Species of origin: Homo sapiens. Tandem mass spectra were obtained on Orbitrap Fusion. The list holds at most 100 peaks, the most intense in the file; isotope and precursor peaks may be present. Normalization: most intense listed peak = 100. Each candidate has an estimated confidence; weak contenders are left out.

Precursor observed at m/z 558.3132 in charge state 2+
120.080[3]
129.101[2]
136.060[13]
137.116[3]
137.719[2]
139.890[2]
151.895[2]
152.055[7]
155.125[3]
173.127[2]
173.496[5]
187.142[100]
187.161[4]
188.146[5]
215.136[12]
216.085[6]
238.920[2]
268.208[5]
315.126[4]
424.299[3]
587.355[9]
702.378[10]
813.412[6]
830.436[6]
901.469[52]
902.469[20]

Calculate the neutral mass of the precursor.
Applying (m/z − 1.00728) × 2 yields 1114.612 Da.

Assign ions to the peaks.
155.125 y_1 +K[Label:13C(6)15N(2)]
268.208 y_2 +L
424.299 y_4 +GV
587.355 y_5 +Y
702.378 y_6 +D
830.436 y_7 +Q
901.469 y_8 +A
215.136 b_2 +TI
137.116 y_1-H2O
813.412 y_7-NH3
187.142 a_2
315.126 internal AQD
188.146 a_2+i
902.469 y_8+i

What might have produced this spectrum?
TIAQDYGVLK[Label:13C(6)15N(2)], 0.99

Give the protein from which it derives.
Peroxiredoxin-1 (PRDX1, Q06830), residues 111 to 120.

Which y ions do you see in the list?
y1, y2, y4, y5, y6, y7 and y8.

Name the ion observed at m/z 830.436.
m/z 830.436 corresponds to y_7, i.e. the last 7 residues (QDYGVLK), charge 1+.